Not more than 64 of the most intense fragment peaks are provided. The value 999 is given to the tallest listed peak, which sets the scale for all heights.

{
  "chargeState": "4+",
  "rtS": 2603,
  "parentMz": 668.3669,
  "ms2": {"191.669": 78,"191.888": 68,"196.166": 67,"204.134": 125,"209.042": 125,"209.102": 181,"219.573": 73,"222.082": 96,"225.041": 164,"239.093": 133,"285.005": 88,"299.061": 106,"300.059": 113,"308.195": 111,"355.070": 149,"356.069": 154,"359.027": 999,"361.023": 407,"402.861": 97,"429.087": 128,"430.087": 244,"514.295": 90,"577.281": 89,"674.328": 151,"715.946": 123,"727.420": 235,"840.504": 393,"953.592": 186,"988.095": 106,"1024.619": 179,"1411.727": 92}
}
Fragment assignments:
| m/z | ion |
|---|---|
| 204.134 | y2 |
| 514.295 | y5 |
| 727.420 | y7 |
| 840.504 | y8 |
| 953.592 | y9 |
| 1024.619 | y10 |
| 715.946 | y14 2+ |
| 577.281 | b11 2+ |
| 308.195 | int(PPL) |
Suggested sequence: TVHASPNTHHASPPLVAIIGRPNVGK
Confidence in the match: very likely
Error: -4.8 ppm
Intensity explained: 29%
Bond coverage: 8 of 25
Protein match: GTPase Der (der, A0A0K2GJ36)

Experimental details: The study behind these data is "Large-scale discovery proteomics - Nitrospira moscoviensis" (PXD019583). In terms of species, the sample is from Nitrospira moscoviensis. Sample conditions: run type: fraction series; strain: M-1; genome: NZ_CP011801.1; material: cells; medium: NOB mineral salts medium with nitrite; setting: membrane bioreactor, steady state; extract: soluble protein fraction, high pH reversed-phase fractionated; fraction: high pH fraction 7. Protease for the digest: trypsin. The mass spectrometer used for acquisition was Q Exactive.